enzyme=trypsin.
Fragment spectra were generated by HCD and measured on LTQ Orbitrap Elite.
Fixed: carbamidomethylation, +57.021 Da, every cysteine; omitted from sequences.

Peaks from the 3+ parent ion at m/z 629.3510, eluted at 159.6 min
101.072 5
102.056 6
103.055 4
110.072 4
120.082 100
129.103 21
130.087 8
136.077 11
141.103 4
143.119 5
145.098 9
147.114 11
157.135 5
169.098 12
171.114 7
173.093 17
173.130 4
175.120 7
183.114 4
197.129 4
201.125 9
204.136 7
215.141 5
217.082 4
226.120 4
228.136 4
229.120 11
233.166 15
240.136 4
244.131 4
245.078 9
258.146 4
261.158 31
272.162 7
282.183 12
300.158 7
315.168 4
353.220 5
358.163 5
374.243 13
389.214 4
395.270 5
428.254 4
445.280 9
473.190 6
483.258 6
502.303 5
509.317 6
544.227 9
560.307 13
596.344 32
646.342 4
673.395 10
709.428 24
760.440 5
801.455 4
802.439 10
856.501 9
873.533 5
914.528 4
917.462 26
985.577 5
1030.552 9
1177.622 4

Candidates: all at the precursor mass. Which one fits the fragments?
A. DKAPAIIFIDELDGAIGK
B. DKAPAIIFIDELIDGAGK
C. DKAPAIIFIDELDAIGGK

C (DKAPAIIFIDELDAIGGK). In terms of matched b and y ions, the counts are 15 for A, 14 for B and 17 for C.

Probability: 99%
Ions assigned:
y1: 147.114
y2: 204.136
y3: 261.158
y4: 374.243
y5: 445.280
y6: 560.307
y7: 673.395
y8: 802.439
y9: 917.462
y10: 1030.552
y11: 1177.622
b2: 244.131
b3: 315.168
b5: 483.258
b6: 596.344
b7: 709.428
b8: 856.501
y1-H2O: 129.103
y1-NH3: 130.087
y5-NH3: 428.254
b2-H2O: 226.120
int(AP-CO): 141.103
int(IG-CO): 143.119
int(AP): 169.098
int(IG): 171.114
int(ID-CO): 201.125
int(DE-CO): 217.082
int(IGG): 228.136
int(ID): 229.120
int(APA): 240.136
int(DE): 245.078
int(PAI): 282.183
int(LDA): 300.158
int(APAI): 353.220
int(IDE): 358.163
int(PAII): 395.270
int(DELD): 473.190
imm. E: 102.056
imm. F: 120.082